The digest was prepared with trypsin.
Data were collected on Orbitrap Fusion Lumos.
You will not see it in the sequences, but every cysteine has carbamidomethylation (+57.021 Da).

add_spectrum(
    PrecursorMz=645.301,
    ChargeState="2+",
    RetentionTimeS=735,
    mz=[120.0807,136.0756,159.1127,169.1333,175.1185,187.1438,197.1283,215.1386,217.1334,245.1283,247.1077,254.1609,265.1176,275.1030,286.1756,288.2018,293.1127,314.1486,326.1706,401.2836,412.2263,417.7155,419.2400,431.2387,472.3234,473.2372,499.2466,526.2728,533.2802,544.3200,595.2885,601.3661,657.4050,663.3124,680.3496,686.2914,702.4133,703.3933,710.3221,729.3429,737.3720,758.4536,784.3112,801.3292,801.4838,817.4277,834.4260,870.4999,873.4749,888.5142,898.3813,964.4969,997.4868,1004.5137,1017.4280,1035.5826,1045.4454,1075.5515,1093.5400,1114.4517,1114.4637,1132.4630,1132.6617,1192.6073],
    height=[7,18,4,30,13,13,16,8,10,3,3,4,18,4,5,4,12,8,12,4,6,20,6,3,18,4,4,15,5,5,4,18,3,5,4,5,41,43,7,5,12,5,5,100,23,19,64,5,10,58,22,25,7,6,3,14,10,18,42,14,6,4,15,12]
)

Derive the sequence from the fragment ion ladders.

Given a precursor m/z of 645.301 and a charge of 2+, the neutral mass equals 1288.587 Da.

The y series goes from the C-terminus, and its starting value is water plus a proton (19.018):
y1 175.1185: +156.1007 = R
y3 419.2400: +244.1215 = a gap, perhaps F + P, or L/I + M
y4 533.2802: +114.0402 = N
y5 680.3496: +147.0694 = F
y6 737.3720: +57.0224 = G
y7 834.4260: +97.0540 = P
y8 997.4868: +163.0608 = Y
MH+ - last y ion: 292.11 = a gap, perhaps E + Y

These singly charged ions give only part of the sequence: <292.11>YPGFN<244.1215>R.

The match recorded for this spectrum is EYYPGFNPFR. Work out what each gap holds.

Gap 292.11 -> EY (292.106)
Gap 244.1215 -> PF (244.121)
The peptide's calculated mass is 1288.588 Da.

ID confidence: confident
Labelled peaks:
834.4260,y7
417.7155,y7^2
265.1176,a2
136.0756,imm(Y)
175.1185,y1
737.3720,y6
293.1127,b2
997.4868,y8
120.0807,imm(F)
419.2400,y3
533.2802,y4
499.2466,y8^2
275.1030,b2-18
680.3496,y5